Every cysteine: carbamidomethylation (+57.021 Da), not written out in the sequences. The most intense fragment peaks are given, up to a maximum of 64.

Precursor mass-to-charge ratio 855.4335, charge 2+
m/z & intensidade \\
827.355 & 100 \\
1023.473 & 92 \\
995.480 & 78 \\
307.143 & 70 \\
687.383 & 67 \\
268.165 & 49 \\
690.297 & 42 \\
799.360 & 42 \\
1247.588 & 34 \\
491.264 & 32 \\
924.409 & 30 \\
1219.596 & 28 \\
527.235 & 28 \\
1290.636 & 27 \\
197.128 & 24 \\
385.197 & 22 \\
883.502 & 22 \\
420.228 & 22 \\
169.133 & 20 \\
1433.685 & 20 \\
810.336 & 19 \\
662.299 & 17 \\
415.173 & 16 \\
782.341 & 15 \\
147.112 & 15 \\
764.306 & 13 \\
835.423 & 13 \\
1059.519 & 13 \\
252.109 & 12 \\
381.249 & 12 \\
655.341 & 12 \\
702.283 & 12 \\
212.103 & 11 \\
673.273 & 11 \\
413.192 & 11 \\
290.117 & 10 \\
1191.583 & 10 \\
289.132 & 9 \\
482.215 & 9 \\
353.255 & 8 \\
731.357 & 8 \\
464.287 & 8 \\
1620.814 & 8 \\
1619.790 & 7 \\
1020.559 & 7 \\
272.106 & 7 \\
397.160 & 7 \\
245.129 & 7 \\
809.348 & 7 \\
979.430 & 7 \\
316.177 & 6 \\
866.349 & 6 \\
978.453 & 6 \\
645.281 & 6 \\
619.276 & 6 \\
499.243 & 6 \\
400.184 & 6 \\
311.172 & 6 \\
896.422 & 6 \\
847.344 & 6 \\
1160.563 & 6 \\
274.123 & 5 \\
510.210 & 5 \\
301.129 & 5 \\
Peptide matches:
1. FGAHNYHPVPVALCK - confident
Mods: only the fixed ones
Elemental formula: C79H116N22O19S
Mass error: +1.0 ppm
Share of listed intensity explained: 78%
Bond coverage: 10 of 14
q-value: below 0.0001
Residues the ladder does not order: F1-H4, P10-V11
Peaks accounted for: y1 at 147.112; y2 at 307.143; y3 at 420.228; y4 at 491.264; y6 at 687.383; y8 at 883.502; y9 at 1020.559; b4 at 413.192; b5 at 527.235; b6 at 690.297; b7 at 827.355; b8 at 924.409; b9 at 1023.473; b11 at 1219.596; b12 at 1290.636; y2-H2O at 289.132; y2-NH3 at 290.117; b5-NH3 at 510.210; b6-NH3 at 673.273; b7-H2O at 809.348; b7-NH3 at 810.336; a4 at 385.197; a5 at 499.243; a6 at 662.299; a7 at 799.360; a9 at 995.480; internal PV-CO at 169.133; internal PV at 197.128; internal HN at 252.109; internal PVA at 268.165; internal LC at 274.123; internal YH at 301.129; internal PVAL at 381.249; internal HNY at 415.173; internal PVPVA at 464.287

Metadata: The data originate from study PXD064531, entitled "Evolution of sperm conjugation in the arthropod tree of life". Spermatostyles microdissected from seminal vesicles, sperm removed, solubilised in Laemmli buffer, separated by SDS-PAGE into 4 slices, in-gel trypsin digestion; nanoLC C18 90 min gradient on Orbitrap Fusion Lumos, data-dependent top-20 CID MS/MS. The sample: organism: Cuerna striata; material: spermatostyles (pooled from several males); extract: SDS-PAGE gel slice, in-gel tryptic digest; fraction: gel slice 4. Digestion protease: trypsin. For these measurements the instrument was Orbitrap Fusion Lumos.